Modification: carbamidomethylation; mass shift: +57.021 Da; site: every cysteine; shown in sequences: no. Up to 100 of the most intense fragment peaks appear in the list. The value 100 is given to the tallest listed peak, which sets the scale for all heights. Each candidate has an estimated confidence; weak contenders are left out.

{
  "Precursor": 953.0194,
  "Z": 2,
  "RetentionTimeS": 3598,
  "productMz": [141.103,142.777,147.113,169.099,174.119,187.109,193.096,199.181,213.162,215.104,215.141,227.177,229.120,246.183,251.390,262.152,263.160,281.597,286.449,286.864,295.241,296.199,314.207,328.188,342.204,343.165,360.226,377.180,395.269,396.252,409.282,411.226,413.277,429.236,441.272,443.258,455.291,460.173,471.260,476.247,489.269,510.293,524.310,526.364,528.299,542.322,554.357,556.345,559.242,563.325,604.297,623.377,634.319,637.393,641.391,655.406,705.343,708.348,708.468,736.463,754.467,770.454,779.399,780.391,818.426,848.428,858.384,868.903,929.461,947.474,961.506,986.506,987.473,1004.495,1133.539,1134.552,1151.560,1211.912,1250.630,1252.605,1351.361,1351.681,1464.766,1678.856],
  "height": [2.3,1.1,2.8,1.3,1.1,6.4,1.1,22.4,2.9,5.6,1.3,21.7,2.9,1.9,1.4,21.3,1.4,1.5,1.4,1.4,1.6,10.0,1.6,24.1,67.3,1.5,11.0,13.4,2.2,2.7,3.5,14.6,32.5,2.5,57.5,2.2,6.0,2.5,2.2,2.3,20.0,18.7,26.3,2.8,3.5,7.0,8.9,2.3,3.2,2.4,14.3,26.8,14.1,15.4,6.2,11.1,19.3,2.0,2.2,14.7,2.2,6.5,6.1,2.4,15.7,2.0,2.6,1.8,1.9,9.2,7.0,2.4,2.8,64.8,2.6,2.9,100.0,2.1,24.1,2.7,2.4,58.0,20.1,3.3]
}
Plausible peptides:
1) LIDVITVFGELTDENVK, near certain
Matched intensity: 73%
Backbone bonds with an ion: 15 of 16
Precursor neutral mass: 1904.024 Da
Peak identities: y1 147.113; int DV-CO 187.109; a2 199.181; int VI 213.162; int DV 215.104; int IT 215.141; b2 227.177; int ID 229.120; y2 246.183; a3 314.207; int IDV 328.188; b3 342.204; int ENV 343.165; y3 360.226; a4 413.277; int DVIT 429.236; b4 441.272; int TDEN 460.173; y4-H2O 471.260; y4 489.269; a5 526.364; b5 554.357; y5 604.297; b6-H2O 637.393; b6 655.406; y6 705.343; b7-H2O 736.463; y7 818.426; y8-H2O 929.461; y8 947.474; y9-NH3 987.473; y9 1004.495; y10 1151.560; y11 1250.630; y12 1351.681; y13 1464.766; y15 1678.856

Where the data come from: Organism of origin: Homo sapiens. Fragmentation was done with HCD.